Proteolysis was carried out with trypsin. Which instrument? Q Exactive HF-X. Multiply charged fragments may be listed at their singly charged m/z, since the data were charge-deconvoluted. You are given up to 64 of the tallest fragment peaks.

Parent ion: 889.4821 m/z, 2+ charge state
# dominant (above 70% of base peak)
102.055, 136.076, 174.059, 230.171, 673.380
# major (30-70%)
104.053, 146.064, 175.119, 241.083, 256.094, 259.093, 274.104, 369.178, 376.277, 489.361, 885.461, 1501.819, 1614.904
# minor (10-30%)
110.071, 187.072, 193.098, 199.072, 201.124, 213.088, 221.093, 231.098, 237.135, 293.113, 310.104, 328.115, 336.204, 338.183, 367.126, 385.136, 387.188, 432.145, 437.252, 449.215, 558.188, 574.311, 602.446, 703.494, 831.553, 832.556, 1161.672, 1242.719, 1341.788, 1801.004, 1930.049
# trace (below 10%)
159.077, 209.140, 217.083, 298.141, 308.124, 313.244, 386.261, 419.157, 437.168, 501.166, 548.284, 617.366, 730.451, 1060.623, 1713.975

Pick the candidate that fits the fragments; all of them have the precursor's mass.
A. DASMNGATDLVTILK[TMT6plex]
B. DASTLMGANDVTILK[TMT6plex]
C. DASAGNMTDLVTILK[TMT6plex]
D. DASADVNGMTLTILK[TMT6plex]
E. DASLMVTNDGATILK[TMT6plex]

DASLMVTNDGATILK[TMT6plex], labeled E.

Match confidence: near certain, 99%
Interpreted peaks: 104.05 Imm-M, 159.08 a2+, 187.07 b2+, 230.17 intact tag, 256.09 b3-H2O+, 274.10 b3+, 369.18 b4-H2O+, 376.28 y1+, 387.19 b4+, 489.36 y2+, 602.45 y3+, 703.49 y4+, 831.55 y6+, 1060.62 y8+, 1161.67 y9+, 1242.72 y10-H2O+